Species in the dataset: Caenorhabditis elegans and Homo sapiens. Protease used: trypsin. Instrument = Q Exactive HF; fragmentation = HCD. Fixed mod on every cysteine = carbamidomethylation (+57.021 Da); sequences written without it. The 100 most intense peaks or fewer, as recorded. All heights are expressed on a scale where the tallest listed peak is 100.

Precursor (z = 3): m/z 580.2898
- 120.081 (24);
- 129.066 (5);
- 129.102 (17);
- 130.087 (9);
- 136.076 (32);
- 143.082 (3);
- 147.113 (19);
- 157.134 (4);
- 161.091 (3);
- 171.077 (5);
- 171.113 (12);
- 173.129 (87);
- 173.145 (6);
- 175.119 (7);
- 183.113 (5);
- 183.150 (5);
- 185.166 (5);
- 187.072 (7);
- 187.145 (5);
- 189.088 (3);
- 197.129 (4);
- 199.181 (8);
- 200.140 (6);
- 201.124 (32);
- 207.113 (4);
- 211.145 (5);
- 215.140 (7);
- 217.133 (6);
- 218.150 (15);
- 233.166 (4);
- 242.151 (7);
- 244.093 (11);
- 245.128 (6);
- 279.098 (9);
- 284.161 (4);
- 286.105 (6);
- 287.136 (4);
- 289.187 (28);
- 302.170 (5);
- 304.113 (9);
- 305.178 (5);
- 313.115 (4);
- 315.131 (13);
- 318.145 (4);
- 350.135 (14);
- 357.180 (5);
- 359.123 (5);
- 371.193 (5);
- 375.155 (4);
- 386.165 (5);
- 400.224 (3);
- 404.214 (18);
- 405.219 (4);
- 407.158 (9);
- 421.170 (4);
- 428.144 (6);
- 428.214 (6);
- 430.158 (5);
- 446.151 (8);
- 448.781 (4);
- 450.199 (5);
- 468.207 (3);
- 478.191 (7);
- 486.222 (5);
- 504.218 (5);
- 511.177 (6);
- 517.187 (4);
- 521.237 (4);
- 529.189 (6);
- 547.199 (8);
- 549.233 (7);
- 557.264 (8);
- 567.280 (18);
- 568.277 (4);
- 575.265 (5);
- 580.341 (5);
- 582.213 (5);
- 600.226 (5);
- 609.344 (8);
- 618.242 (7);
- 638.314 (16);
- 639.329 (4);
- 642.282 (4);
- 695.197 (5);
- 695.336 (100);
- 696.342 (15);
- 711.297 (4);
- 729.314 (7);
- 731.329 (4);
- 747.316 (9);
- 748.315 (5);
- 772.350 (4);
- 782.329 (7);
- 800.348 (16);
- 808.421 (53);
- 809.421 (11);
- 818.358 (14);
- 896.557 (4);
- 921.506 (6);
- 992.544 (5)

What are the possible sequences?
{"SLTSDAGDAILGAYDAAK": "confident"}

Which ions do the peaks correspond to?
695.336 [y7]; 173.129 [a2]; 808.421 [y8]; 201.124 [b2]; 136.076 [immonium Y]; 289.187 [y3]; 147.113 [y1]; 404.214 [y4]; 567.280 [y5]; 129.102 [y1-H2O]; 800.348 [b9-H2O]; 638.314 [y6]; 696.342 [y7 13C]; 218.150 [y2]; 350.135 [internal-AYD]; 818.358 [b9]; 315.131 [internal-AGDA]; 171.113 [internal-LG]; 809.421 [y8 13C]; 244.093 [internal-DAG]; 304.113 [internal-TSD]; 747.316 [b8]; 407.158 [internal-GAYD]; 279.098 [internal-YD]; 130.087 [y1-NH3]; 187.072 [internal-DA]; 242.151 [internal-LGA]; 215.140 [internal-LT]; 286.105 [internal-TSD-H2O]; 921.506 [y9]; 200.140 [y2-H2O]; 992.544 [y10]; 357.180 [internal-GDAI]; 371.193 [b4-H2O]; 302.170 [b3]; 171.077 [internal-TS-H2O]; 486.222 [b5-H2O]; 748.315 [b8 13C]; 575.265 [b6]; 187.145 [internal-LT-CO]; 183.113 [b2-H2O]; 359.123 [internal-DAGD]; 129.066 [internal-AG]; 421.170 [internal-AYDA]; 405.219 [y4 13C]; 197.129 [internal-LT-H2O]; 284.161 [b3-H2O]; 143.082 [internal-AA]; 189.088 [internal-TS]; 161.091 [internal-TS-CO]

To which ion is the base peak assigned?
The ion observed at m/z 695.336 is y7. It represents the last 7 residues (GAYDAAK), charge 1+.

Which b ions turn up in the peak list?
b2, b3, b6, b8 and b9.

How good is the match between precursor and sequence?
Against the calculated m/z of 580.2880, the error is +3.1 ppm.